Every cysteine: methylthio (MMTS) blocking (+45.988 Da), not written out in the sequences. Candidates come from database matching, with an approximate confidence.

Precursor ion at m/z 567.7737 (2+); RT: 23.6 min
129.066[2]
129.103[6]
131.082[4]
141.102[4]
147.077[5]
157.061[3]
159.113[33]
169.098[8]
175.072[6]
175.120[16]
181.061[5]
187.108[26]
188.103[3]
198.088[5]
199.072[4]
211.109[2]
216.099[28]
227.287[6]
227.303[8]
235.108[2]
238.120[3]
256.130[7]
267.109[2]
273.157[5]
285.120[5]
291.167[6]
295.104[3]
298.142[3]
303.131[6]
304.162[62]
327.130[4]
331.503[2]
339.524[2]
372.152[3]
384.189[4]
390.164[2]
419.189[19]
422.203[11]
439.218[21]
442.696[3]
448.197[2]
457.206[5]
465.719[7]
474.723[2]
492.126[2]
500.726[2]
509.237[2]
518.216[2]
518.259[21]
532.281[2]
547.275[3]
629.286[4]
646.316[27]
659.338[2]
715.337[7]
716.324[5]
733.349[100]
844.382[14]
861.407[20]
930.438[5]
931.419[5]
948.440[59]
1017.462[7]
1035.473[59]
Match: VSSQSQVDER
ID confidence: 0.99
Lower-ranked matches: none in contention
Modifications: none
Error: +1.4 ppm
Cleavages seen: 9 of 9
Identified fragments: 733.349 (y6), 304.162 (y2), 948.440 (y8), 1035.473 (y9), 159.113 (a2), 216.099 (int(SQ)), 646.316 (y5), 187.108 (b2), 518.259 (y4), 861.407 (y7), 419.189 (y3), 175.120 (y1), 844.382 (y7-NH3), 422.203 (y7-H2O++), 169.098 (b2-H2O), 256.130 (b3-H2O), 465.719 (y8-H2O++), 715.337 (y6-H2O), 1017.462 (y9-H2O), 175.072 (int(SS)), 303.131 (int(SSQ)), 147.077 (int(SS-CO)), 716.324 (y6-NH3), 285.120 (int(SSQ-H2O)), 198.088 (int(SQ-H2O)), 931.419 (y8-NH3), 384.189 (b4-H2O), 629.286 (y5-NH3), 188.103 (int(SQ-CO)), 157.061 (int(SS-H2O)), 474.723 (y8++), 390.164 (int(SSQS)), 509.237 (y9-H2O++)

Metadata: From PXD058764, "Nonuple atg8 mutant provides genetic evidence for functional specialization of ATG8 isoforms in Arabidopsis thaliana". Species sampled: Arabidopsis thaliana. Conditions of this sample: strain: Col-0; material: seedlings, 7-day-old; extract: streptavidin pull-down of biotinylated proteins, on-bead trypsin digest. Enzymatic digestion was performed using trypsin. Precursors were fragmented using HCD; instrument: Orbitrap Exploris 480.